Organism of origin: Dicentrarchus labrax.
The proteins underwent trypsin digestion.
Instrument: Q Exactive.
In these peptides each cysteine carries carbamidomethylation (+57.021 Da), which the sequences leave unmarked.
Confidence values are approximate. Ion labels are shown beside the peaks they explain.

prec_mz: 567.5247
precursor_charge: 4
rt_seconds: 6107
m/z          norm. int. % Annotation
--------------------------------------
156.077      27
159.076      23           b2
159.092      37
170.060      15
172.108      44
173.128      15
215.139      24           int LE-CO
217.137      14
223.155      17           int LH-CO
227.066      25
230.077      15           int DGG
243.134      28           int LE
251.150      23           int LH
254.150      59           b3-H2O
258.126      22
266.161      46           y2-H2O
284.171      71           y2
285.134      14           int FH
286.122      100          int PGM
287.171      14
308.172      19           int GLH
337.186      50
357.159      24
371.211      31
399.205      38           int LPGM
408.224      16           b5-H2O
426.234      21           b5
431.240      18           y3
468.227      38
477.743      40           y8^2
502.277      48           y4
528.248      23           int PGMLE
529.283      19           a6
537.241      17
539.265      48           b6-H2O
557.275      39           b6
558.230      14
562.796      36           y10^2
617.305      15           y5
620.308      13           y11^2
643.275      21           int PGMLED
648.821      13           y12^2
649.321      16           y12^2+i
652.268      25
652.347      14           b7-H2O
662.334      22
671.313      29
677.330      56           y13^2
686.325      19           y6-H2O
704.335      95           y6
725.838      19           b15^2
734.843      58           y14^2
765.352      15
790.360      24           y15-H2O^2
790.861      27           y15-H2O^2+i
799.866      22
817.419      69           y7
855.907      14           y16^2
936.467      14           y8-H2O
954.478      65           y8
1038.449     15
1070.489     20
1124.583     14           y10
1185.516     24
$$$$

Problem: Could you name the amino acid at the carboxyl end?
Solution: The residue is lysine (K).

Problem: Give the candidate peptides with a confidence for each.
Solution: ASLPGMLEDGGDGLHISDAFHK
ID confidence: 99%
Could also be: n/a

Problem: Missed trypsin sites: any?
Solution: No site was missed.

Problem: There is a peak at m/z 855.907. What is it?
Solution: The m/z 855.907 peak is y16^2, meaning the last 16 residues (LEDGGDGLHISDAFHK), charge 2+.

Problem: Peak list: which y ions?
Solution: y2, y3, y4, y5, y6, y7, y8, y10, y11, y12, y13, y14 and y16.